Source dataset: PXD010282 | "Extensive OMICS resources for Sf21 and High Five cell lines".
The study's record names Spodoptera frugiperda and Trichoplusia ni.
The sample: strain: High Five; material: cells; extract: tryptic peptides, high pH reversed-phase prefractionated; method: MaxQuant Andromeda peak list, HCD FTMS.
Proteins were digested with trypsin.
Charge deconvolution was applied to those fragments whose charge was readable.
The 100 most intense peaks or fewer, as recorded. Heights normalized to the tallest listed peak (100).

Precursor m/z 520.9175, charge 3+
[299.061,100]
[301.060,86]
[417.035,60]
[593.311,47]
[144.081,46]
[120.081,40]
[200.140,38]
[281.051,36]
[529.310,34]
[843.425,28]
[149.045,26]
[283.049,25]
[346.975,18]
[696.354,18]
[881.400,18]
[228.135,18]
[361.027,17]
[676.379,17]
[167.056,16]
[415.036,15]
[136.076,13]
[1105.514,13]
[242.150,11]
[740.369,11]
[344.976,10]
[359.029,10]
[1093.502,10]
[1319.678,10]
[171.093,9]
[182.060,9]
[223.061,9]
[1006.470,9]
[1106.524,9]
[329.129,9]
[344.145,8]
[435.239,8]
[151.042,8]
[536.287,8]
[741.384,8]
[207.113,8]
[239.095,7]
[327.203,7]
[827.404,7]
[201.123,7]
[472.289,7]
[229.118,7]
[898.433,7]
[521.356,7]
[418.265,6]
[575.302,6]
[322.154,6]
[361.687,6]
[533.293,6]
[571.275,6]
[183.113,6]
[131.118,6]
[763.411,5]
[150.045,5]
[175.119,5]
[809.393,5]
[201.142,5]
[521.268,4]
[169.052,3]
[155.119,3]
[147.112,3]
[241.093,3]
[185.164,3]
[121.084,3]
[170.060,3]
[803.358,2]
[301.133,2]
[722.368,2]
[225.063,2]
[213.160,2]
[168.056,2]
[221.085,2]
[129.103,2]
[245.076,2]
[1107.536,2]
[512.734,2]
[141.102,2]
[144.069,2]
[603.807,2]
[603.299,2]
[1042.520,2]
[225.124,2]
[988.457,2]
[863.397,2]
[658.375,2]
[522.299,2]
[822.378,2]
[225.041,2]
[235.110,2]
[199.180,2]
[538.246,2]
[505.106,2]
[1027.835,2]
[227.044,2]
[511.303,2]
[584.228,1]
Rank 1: NIVEDYSFGTLM[Oxidation]R
Posterior probability: 0.99
Alternatives: none
Modifications: oxidation on M12
Monoisotopic mass: 1559.7290 Da
Explained intensity: 30%
Measured neutral mass: 1559.731 Da
Explained peaks:
mz,ion
120.081,Imm-F
121.084,Imm-F 13C
136.076,Imm-Y
175.119,y1
200.140,a2
201.142,a2 13C
228.135,b2
322.154,y2
327.203,b3
344.145,internal VED
361.687,y6-H2O^2
435.239,y3
472.289,y4-CH4SO
529.310,y5-CH4SO
536.287,y4
571.275,b5
575.302,y5-H2O
593.311,y5
676.379,y6-CH4SO
722.368,y6-H2O
740.369,y6
763.411,y7-CH4SO
803.358,b7-H2O
809.393,y7-H2O
827.404,y7
1105.514,y9
1106.524,y9 13C
1107.536,y9 13C2